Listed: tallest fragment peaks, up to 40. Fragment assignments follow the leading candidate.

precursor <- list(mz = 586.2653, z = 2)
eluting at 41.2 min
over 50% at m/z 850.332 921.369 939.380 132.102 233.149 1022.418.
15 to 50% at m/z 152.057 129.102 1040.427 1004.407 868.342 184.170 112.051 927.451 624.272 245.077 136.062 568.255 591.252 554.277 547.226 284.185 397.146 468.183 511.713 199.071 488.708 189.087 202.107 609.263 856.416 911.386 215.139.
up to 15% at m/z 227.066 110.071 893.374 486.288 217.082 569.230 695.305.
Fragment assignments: 132.102 y1, 233.149 y2, 856.416 y9, 927.451 y10, 245.077 b2, 609.263 b6, 868.342 b9, 939.380 b10, 1040.427 b11, 215.139 y2-H2O, 227.066 b2-H2O, 591.252 b6-H2O, 850.332 b9-H2O, 921.369 b10-H2O, 1022.418 b11-H2O, 511.713 b11-H2O^2, 217.082 a2, 911.386 a10, 397.146 HSGD internal, 110.071 Imm-H
Likeliest peptide: EDAGVHSGDATL, 0.99
Mods: none
Chemical formula: C47H74N14O21
Error: +0.6 ppm
Bond coverage: 6 of 11
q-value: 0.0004
From protein: Carbamoyl-phosphate synthase [ammonia], mitochondrial (CPS1, P31327)
Protein positions: 1197-1208
Species: Homo sapiens
Measured neutral mass: 1170.516 Da

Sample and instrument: The sample is from Homo sapiens. Recorded for this sample: extract: HLA-I bound peptides (immunoprecipitation). Digestion enzyme: none used. Instrument: Orbitrap Fusion Lumos (fragmentation by HCD).